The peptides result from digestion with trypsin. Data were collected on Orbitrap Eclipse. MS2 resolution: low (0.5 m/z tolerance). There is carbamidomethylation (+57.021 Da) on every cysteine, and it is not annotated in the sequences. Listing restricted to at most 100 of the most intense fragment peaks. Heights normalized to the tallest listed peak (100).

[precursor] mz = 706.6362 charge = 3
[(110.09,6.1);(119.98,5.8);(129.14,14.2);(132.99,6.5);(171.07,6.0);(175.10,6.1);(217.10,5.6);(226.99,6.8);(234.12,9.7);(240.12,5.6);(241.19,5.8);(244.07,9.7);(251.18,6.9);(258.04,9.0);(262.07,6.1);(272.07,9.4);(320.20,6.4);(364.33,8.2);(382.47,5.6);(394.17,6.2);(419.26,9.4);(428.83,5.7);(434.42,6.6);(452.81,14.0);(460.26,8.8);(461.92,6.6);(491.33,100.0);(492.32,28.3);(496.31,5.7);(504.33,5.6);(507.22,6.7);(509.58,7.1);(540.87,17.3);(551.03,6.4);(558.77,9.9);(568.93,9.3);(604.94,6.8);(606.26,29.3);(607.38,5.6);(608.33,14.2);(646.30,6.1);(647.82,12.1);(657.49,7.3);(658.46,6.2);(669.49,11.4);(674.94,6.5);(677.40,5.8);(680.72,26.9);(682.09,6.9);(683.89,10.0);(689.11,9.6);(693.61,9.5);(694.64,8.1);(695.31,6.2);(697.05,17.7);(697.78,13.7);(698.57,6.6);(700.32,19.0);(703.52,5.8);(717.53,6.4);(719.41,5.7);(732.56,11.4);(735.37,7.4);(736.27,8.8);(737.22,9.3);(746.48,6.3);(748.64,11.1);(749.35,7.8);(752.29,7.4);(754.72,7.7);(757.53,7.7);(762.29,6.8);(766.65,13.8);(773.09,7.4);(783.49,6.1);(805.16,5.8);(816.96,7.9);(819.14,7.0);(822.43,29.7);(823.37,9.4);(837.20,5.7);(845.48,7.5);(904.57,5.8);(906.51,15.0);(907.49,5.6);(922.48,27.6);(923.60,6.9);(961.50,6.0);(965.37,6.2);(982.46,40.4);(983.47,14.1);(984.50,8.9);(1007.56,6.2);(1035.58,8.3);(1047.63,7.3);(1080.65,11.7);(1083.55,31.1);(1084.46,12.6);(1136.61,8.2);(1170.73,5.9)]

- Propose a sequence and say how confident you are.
  CKDGFVGTGLTCSEDPCSK (0.99)

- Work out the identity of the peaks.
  [(129.14, "y1-H2O"), (234.12, "y2"), (394.17, "y3"), (452.81, "b9-H2O^2"), (461.92, "b9^2"), (491.33, "y4"), (492.32, "y4 M+1"), (568.93, "b11^2"), (606.26, "y5"), (607.38, "y5 M+1"), (608.33, "b5"), (735.37, "y6"), (822.43, "y7"), (823.37, "y7 M+1"), (906.51, "y17-H2O^2"), (922.48, "b9"), (923.60, "b9 M+1"), (982.46, "y8"), (983.47, "y8 M+1"), (1035.58, "b10"), (1083.55, "y9"), (1084.46, "y9 M+1"), (1136.61, "b11")]

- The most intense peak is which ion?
  The peak at m/z 491.33 belongs to y4, i.e. the last 4 residues (PCSK), charge 1+.

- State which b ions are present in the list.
  b5, b9, b10 and b11.